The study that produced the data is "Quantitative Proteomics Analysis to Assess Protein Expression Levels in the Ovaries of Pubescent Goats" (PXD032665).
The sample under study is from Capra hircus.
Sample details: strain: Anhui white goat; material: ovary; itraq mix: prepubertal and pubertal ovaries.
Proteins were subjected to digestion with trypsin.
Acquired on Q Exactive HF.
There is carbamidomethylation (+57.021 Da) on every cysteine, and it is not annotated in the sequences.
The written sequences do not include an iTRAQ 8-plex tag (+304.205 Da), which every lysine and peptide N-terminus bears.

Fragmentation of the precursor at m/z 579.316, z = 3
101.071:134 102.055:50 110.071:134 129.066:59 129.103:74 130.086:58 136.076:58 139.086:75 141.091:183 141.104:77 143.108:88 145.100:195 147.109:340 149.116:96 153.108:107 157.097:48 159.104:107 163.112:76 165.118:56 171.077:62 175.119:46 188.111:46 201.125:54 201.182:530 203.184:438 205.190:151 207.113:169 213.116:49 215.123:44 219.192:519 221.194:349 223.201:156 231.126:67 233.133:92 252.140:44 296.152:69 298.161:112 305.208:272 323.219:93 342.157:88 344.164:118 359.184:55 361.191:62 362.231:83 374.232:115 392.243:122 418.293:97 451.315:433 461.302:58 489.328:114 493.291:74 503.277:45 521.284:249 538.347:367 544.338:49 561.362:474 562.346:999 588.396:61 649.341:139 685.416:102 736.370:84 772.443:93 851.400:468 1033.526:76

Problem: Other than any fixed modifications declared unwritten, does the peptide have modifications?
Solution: No.

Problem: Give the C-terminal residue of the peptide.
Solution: Lysine, symbol K.

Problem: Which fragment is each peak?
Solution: [(851.40, "b_5"), (451.32, "y_1"), (538.35, "y_2"), (305.21, "cleaved tag"), (521.28, "b_2"), (649.34, "b_3"), (101.07, "imm Q"), (392.24, "b_1"), (685.42, "y_3"), (772.44, "y_4"), (736.37, "b_4"), (493.29, "a_2"), (102.06, "imm E"), (503.28, "b_2-H2O")]

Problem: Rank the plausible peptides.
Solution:
1. SEQSDLSFSK (99%)